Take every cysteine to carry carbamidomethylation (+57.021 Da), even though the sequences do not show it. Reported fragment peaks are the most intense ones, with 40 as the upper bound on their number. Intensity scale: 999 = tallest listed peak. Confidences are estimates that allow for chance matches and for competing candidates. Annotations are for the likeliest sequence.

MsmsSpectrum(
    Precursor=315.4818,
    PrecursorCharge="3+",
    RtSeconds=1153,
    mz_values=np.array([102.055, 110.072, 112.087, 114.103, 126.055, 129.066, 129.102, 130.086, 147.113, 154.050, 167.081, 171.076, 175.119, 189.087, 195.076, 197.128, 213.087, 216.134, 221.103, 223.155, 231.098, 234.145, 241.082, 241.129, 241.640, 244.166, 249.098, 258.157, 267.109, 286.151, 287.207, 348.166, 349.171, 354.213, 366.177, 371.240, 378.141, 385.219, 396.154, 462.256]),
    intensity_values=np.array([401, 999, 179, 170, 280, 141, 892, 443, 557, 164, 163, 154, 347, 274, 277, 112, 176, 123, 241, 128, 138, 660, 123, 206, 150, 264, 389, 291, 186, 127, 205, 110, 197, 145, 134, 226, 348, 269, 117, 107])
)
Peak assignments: 147.113 -> y1 +K, 234.145 -> y2 +S, 349.171 -> y3 +D, 462.256 -> y4 +I, 129.102 -> y1-H2O, 130.086 -> y1-NH3, 216.134 -> y2-H2O, 189.087 -> a2, 366.177 -> internal-HID, 378.141 -> internal-EEH-H2O, 396.154 -> internal-EEH, 102.055 -> Imm-E, 110.072 -> Imm-H
Best hit: SEEHIDSK
Estimated confidence: confident
Other candidates: none found
Chemical formula: C38H61N11O17; Monoisotopic mass: 943.4247 Da; Precursor mass error: -1.2 ppm; Measured neutral mass: 943.424 Da

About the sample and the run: Sample from Mus musculus. enzyme=trypsin. Instrument for these spectra: Q Exactive.